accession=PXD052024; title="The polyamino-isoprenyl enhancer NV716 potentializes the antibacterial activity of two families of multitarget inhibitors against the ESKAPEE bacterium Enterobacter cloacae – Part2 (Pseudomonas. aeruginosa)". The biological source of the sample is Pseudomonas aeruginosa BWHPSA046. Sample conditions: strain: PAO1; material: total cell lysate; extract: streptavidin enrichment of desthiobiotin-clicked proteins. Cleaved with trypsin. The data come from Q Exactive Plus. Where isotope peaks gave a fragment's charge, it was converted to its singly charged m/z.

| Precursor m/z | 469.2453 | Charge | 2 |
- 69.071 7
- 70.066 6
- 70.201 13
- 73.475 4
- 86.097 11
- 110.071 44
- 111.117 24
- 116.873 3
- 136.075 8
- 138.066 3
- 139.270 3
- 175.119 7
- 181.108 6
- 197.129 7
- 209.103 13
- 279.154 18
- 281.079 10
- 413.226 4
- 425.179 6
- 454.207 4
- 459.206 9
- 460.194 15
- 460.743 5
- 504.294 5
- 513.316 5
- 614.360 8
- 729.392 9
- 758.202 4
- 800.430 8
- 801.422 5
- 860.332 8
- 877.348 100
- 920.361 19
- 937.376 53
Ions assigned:
* 175.119 = y1+
* 513.316 = y5+
* 614.360 = y6+
* 729.392 = y7+
* 800.430 = y8+
* 209.103 = b2+
* 425.179 = b4+
* 181.108 = a2+
* 70.066 = P immonium
* 86.097 = L/I immonium
* 110.071 = H immonium
Putative peptide: HADTPLAGR 99%
Formula: C39H64N14O13
Calculated monoisotopic mass: 936.4777 Da
Intensity explained: 27%
Cleavages seen: 5 of 8
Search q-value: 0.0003
Protein match: 3-carboxy-cis,cis-muconate cycloisomerase (pcaB, Q9I6Q8)
Taxon: Pseudomonas aeruginosa
Stretches of unproven order: P5-G8